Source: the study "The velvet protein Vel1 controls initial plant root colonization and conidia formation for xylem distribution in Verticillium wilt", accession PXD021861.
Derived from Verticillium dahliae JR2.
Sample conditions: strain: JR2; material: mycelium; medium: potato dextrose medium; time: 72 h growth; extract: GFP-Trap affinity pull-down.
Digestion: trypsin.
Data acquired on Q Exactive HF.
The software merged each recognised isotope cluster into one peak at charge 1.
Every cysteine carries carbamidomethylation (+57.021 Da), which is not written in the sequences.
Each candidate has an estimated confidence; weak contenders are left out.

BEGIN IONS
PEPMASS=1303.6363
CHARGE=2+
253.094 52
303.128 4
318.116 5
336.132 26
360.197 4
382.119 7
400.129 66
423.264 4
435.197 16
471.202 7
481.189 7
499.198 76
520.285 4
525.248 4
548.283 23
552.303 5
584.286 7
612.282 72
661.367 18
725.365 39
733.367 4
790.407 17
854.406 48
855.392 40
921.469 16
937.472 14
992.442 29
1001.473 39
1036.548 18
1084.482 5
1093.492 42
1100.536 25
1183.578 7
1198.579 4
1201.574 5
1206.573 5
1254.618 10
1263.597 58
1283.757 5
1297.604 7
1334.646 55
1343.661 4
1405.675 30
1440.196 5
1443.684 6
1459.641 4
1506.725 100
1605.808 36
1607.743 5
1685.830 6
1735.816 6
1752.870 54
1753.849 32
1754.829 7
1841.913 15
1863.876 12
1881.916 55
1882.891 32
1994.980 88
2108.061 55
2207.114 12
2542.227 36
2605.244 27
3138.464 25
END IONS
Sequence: DHM(ox)VLLEFVTAAGITHGMDELYK (almost certain, 99%)
PTMs: oxidation on M3; Elemental formula: C116H180N28O36S2; Theoretical neutral mass: 2605.2556 Da; Share of listed intensity explained: 84%; Protein: Green fluorescent protein (GFP, P42212); Protein positions: 216-238; Precursor neutral mass: 2605.258 Da; Residues whose order the peaks leave open: D1-H2, G17-D19, L21-K23
Matched peaks: 253.094 (b2); 336.132 (b3-CH4SO); 360.197 (M(ox)VL internal); 382.119 (b3-H2O); 400.129 (b3); 423.264 (y3); 435.197 (b4-CH4SO); 471.202 (a4); 481.189 (b4-H2O); 499.198 (b4); 548.283 (b5-CH4SO); 552.303 (y4); 584.286 (a5); 612.282 (b5); 661.367 (b6-CH4SO); 725.365 (b6); 790.407 (b7-CH4SO); 854.406 (b7); 855.392 (y7); 937.472 (b8-CH4SO); 992.442 (y8); 1001.473 (b8); 1036.548 (b9-CH4SO); 1093.492 (y9); 1100.536 (b9); 1183.578 (b10-H2O); 1201.574 (b10); 1206.573 (y10); 1254.618 (b11-H2O); 1263.597 (y11); 1334.646 (y12); 1343.661 (b12); 1405.675 (y13); 1506.725 (y14); 1605.808 (y15); 1735.816 (y16-NH3); 1752.870 (y16); 1863.876 (y17-H2O); 1881.916 (y17); 1994.980 (y18); 2108.061 (y19); 2207.114 (y20)